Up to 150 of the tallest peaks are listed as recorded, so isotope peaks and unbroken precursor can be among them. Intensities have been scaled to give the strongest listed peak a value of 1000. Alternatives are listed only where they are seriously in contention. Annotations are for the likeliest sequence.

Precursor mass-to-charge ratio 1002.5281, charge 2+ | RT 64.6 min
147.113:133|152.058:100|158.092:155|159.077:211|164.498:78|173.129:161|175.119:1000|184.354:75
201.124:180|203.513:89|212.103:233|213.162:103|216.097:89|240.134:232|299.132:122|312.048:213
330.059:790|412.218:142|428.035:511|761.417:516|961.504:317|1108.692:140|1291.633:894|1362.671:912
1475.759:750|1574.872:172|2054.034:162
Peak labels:
175.12 y1
761.42 y7
961.50 y9
1291.63 y12
1362.67 y13
1475.76 y14
159.08 b2
158.09 y1-17
212.10 b3-18
299.13 b4-18
412.22 b5-18
173.13 internal SL-28
201.12 internal SL
213.16 internal LV
Matches:
* ASASLVLAGC[Carbamidomethyl]IAEGTTIVDR: very likely, 90%
Calculated mass: 2003.0357 Da; Error: +2.9 ppm; Matched intensity: 67%; Residues the ladder does not order: A1-S2, A3-V6, G9-I11, A12-E13, G14-D19

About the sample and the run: Runs appear to be phosphoproteomic analyses (HAMMOC phosphopeptide enrichment) of Klebsiella pneumoniae and a magA-related sample. Digested with trypsin.